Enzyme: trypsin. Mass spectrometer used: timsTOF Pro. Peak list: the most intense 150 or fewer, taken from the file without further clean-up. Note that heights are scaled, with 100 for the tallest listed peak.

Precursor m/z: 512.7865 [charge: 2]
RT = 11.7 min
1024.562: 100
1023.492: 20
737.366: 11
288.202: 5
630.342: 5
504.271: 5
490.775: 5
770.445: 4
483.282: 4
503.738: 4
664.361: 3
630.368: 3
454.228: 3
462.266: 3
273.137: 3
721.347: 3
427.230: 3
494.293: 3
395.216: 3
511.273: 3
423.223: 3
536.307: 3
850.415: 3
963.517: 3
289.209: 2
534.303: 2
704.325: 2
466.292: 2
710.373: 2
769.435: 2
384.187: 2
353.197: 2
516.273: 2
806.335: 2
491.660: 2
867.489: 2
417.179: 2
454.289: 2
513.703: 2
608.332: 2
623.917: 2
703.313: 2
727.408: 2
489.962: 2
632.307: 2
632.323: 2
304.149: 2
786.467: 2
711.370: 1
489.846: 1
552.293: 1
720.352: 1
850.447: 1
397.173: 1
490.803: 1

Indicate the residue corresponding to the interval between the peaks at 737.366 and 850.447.
The distance between the peaks is 113.081, which fits the residue mass of leucine or isoleucine (L/I), 113.084.

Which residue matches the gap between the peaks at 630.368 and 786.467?
gap=156.099; residue=arginine (R); residue mass=156.101

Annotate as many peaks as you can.
y2 (288.202), y5 (630.368), y6 (786.467), y7++ (462.266), b3 (395.216), b4 (494.293), b5 (608.332), b6 (737.366), b7 (850.447), y6-NH3 (769.435), b6-NH3 (720.352), a4 (466.292), precursor-NH3++ (504.271), y2 iso1 (289.209)

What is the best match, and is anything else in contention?
THRVNEIR
Probability correct: 99%